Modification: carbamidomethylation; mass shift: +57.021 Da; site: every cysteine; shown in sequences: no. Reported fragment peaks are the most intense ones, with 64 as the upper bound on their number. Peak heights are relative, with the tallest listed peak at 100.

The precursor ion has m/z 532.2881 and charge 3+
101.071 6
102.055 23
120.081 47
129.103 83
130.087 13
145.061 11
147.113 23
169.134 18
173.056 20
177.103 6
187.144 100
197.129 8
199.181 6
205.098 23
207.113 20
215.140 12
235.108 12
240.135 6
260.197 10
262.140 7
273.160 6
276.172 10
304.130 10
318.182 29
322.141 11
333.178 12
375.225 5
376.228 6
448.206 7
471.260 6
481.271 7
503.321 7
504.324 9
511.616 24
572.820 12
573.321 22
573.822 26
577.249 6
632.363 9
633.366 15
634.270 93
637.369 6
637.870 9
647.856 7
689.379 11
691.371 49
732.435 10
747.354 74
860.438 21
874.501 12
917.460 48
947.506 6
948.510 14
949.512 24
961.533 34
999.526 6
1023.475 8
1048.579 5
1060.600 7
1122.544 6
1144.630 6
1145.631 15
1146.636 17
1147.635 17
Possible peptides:
- (ac)-LEYSVDLTQMKLI: 90%
PTMs: acetylation on the N-terminus
Monoisotopic mass: 1593.8324 Da
Bonds covered: 5 of 12
Identified fragments:
187.144 y3++
504.324 y4
961.533 y8
481.271 y8++
1060.600 y9
1147.635 y10
448.206 b3
101.071 imm Q
102.055 imm E

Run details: The sample was prepared from Borreliella burgdorferi. Conditions of this sample: run type: fraction series; strain: B31-5A4; extract: total proteome, high pH reversed-phase fractionation; fraction: fraction 9.